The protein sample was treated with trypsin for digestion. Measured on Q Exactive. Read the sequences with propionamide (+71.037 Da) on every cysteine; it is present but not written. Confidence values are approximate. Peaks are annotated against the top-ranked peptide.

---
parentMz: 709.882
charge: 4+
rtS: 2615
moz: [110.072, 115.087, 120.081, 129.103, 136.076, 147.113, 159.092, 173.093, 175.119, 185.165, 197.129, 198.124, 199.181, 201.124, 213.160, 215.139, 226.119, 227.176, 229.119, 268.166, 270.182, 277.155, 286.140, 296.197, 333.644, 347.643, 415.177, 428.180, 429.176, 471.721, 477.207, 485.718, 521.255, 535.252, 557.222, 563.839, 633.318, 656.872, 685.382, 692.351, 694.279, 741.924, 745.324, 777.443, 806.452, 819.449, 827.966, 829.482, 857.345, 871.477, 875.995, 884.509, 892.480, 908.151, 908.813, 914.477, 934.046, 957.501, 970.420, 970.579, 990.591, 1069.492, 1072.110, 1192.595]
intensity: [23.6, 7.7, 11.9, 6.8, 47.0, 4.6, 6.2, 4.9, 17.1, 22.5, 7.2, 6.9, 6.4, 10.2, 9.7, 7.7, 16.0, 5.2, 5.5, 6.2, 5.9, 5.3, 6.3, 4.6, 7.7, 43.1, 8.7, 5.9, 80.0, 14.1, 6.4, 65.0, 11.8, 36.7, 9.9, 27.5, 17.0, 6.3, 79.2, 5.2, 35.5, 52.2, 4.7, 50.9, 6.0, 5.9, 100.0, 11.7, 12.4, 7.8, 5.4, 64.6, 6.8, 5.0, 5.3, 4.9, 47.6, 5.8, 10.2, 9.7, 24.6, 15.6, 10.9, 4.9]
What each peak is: 175.12 -> y1 +R, 563.84 -> y10²⁺, 656.87 -> y12²⁺ +AD, 685.38 -> y13²⁺ +G, 741.92 -> y14²⁺ +L, 777.44 -> y15²⁺ +A, 827.97 -> y16²⁺ +T, 884.51 -> y17²⁺ +I, 934.05 -> y18²⁺ +V, 990.59 -> y19²⁺ +L, 1072.11 -> y20²⁺ +Y, 226.12 -> b2 +PQ, 428.18 -> b4 +SD, 557.22 -> b5 +E, 694.28 -> b6 +H, 347.64 -> b6²⁺, 857.35 -> b7 +Y, 429.18 -> b7²⁺, 970.42 -> b8 +L, 485.72 -> b8²⁺, 1069.49 -> b9 +V, 535.25 -> b9²⁺, 819.45 -> y16-NH3²⁺, 876.00 -> y17-NH3²⁺, 477.21 -> b8-NH3²⁺, 633.32 -> b11-H2O²⁺, 198.12 -> a2, 173.09 -> int. TA, 185.17 -> int. LV-CO, 197.13 -> int. IT-H2O, 213.16 -> int. LV, 215.14 -> int. IT, 268.17 -> int. PGI, 270.18 -> int. GIV, 277.16 -> int. YL, 110.07 -> imm H, 136.08 -> imm Y
Interpretation: PQSDEHYLVITALGADRPGIVNTITR
Reliability: 99%
PTMs: none | Chemical formula: C124H202N36O40 | Monoisotopic mass: 2835.4879 Da | Bonds covered: 14 of 25 | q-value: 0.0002